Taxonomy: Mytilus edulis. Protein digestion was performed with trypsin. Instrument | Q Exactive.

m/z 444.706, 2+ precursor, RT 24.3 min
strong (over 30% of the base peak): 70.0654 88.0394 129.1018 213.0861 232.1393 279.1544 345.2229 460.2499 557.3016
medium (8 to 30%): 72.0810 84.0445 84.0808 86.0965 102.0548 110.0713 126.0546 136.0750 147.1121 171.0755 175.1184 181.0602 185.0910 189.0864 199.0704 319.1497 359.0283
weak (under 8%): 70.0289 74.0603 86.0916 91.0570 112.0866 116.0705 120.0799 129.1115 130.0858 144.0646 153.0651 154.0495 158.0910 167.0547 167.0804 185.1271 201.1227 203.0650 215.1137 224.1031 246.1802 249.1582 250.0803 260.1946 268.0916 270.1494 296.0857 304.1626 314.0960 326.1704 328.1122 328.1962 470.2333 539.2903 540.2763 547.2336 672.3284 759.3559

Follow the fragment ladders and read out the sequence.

For precursor m/z 444.706 and charge 2+: neutral mass 887.397 Da.

y ladder from the C-terminus, baseline water + proton = 19.018:
y1 175.1184: +156.1006 = R
y2 232.1393: +57.0209 = G
y3 345.2229: +113.0836 = L/I
y4 460.2499: +115.0270 = D
y5 557.3016: +97.0517 = P
y6 672.3284: +115.0268 = D
y7 759.3559: +87.0275 = S
How far from the last y ion to MH+? 129.05 = E

Match = ESDPDLGR, mass (calc.) = 887.398 Da. Telling L from I takes more than these masses.

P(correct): 99%
Fragment assignments: 175.12 [y1], 232.14 [y2], 345.22 [y3], 460.25 [y4], 557.30 [y5], 279.15 [y5^2], 672.33 [y6], 759.36 [y7], 158.09 [y1-NH3], 215.11 [y2-NH3], 328.20 [y3-NH3], 539.29 [y5-H2O], 540.28 [y5-NH3], 270.15 [y5-H2O^2], 199.07 [b2-H2O], 314.10 [b3-H2O], 102.05 [a1], 189.09 [a2], 185.09 [internal DP-CO], 203.07 [internal SD], 213.09 [internal DP], 326.17 [internal PDL], 328.11 [internal DPD], 70.07 [imm P], 84.04 [imm E-H2O], 86.10 [imm L/I], 88.04 [imm D], 112.09 [imm R-NH3], 129.11 [imm R]